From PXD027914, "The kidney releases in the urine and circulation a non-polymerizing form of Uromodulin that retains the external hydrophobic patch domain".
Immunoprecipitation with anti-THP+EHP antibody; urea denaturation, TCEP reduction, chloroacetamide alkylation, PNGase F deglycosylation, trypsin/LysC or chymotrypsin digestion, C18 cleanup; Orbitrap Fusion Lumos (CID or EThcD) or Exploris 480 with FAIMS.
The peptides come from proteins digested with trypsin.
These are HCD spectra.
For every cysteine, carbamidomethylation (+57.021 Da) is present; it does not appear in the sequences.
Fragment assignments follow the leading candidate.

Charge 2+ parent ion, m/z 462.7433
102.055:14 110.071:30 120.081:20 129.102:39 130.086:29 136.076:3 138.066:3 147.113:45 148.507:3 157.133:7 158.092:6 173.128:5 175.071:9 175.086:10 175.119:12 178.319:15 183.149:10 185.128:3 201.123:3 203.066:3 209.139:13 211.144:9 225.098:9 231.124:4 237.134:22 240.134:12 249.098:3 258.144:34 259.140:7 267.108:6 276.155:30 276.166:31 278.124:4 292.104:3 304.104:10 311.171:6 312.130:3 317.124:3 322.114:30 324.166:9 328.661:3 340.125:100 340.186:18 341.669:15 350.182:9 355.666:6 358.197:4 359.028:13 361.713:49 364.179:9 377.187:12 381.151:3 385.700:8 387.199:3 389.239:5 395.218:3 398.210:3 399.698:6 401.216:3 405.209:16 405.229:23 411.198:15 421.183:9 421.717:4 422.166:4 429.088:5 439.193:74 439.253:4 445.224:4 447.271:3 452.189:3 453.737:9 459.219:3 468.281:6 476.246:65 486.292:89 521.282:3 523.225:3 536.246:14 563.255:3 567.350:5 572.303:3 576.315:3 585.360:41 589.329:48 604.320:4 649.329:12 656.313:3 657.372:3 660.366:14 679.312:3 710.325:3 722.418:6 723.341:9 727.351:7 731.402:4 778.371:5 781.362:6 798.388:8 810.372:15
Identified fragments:
ion	m/z
b3	340.125
y4	486.292
b4	439.193
y6²⁺	361.713
y1	147.113
y5	585.360
y1-H2O	129.102
y2-H2O	258.144
immonium H	110.071
y2	276.155
b3-H2O	322.114
y1-NH3	130.086
y7²⁺	405.229
internal HV	237.134
internal PIE	340.186
a4	411.198
immonium E	102.055
b5	536.246
internal HV-CO	209.139
b6	649.329
internal PI-CO	183.149
internal SH	225.098
internal PI	211.144
precursor-H2O²⁺	453.737
a2	175.071
internal SHV	324.166
b4-H2O	421.183
y4-H2O	468.281
y6	722.418
y3	389.239
b7	778.371
y5-H2O	567.350
internal VPIE	439.253
internal HVPI	447.271
a3	312.130
b2	203.066
Leading candidate: DSHVPIEK
ID confidence: high
PTMs: none | Calculated monoisotopic mass: 923.4712 Da | Explained intensity: 61% | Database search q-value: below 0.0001 | Precursor neutral mass: 923.472 Da
Further peaks fit a co-eluting peptide: FKHENAALAETR (3+, m/z 462.91): y1 175.119, y2 276.166, y3 405.209, y4 476.246, y5 589.329, b5 656.313, y6 660.366, b6 727.351, y7 731.402, b7 798.388